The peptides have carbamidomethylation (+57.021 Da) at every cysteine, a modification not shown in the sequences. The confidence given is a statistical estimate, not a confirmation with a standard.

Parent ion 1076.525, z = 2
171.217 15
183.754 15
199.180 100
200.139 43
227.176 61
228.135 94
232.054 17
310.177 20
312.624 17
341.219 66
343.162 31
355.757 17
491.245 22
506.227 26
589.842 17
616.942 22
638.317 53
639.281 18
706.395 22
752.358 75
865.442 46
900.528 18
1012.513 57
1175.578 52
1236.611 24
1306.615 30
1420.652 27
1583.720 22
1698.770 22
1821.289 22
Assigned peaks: 199.180 [a2], 200.139 [internal-IN-CO], 227.176 [b2], 228.135 [internal-IN], 341.219 [b3], 343.162 [internal-NLD], 491.245 [y4], 506.227 [internal-NLDY], 638.317 [y5], 752.358 [y6], 865.442 [y7], 1012.513 [y8], 1175.578 [y9], 1306.615 [y10], 1420.652 [y11], 1583.720 [y12]
Leading candidate: LINLDYNMYFLNFNTEK
Reliability: very high
Alternative assignments: none found
Modifications: none
Chemical formula: C100H146N22O29S
Calculated monoisotopic mass: 2151.0347 Da
Intensity explained: 75%
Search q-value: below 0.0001
From protein: DUF4251 domain-containing protein (Fjoh_4759, A5FAK9)
Taxon: Flavobacterium johnsoniae
Precursor neutral mass: 2151.035 Da
Residues whose order the peaks leave open: L4-D5, N14-K17

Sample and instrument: organism=Flavobacterium johnsoniae UW101. The sample: strain: UW101; extract: SDS-PAGE gel bands, trypsin digest. Proteolysis: trypsin. The measurements were made on Orbitrap Fusion Lumos.